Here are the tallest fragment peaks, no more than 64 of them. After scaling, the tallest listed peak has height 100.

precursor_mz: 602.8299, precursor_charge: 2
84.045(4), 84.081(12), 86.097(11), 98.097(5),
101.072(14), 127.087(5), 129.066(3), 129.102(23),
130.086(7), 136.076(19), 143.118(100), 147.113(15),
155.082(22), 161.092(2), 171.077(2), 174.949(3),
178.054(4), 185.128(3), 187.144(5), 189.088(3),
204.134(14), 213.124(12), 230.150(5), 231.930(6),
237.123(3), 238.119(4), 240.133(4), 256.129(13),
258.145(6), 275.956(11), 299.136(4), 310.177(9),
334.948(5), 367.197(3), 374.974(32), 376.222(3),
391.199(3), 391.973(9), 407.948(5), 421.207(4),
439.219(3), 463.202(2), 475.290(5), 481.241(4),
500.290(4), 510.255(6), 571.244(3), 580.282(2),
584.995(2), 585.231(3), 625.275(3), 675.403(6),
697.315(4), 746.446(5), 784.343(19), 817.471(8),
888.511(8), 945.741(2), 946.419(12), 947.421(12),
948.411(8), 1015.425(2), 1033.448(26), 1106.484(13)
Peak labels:
m/z 147.113: y1+
m/z 475.290: y4+
m/z 675.403: y6+
m/z 746.446: y7+
m/z 817.471: y8+
m/z 888.511: y9+
m/z 189.088: b2+
m/z 129.102: y1-H2O+
m/z 130.086: y1-NH3+
m/z 171.077: b2-H2O+
m/z 299.136: b3-H2O+
m/z 161.092: a2+
m/z 84.045: imm. Q-NH3
m/z 84.081: imm. K-NH3
m/z 86.097: imm. L/I
m/z 101.072: imm. Q
Best hit: STQAAASITNIK 0.90
PTMs: none; Calculated monoisotopic mass: 1203.6459 Da; Precursor mass error: -0.6 ppm; Intensity explained: 22%; Neutral mass: 1203.645 Da

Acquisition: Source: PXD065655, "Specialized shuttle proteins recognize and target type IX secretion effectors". Material from Flavobacterium johnsoniae was analysed. Recorded for this sample: strain: CJ1827 (streptomycin-resistant derivative of ATCC 17061); material: cell lysate; medium: Casitone Yeast Extract (CYE); extract: anti-GFP co-immunoprecipitation after DSSO cross-linking. Digestion: trypsin. MS/MS acquired on Q Exactive Plus. Where isotope peaks gave a fragment's charge, it was converted to its singly charged m/z.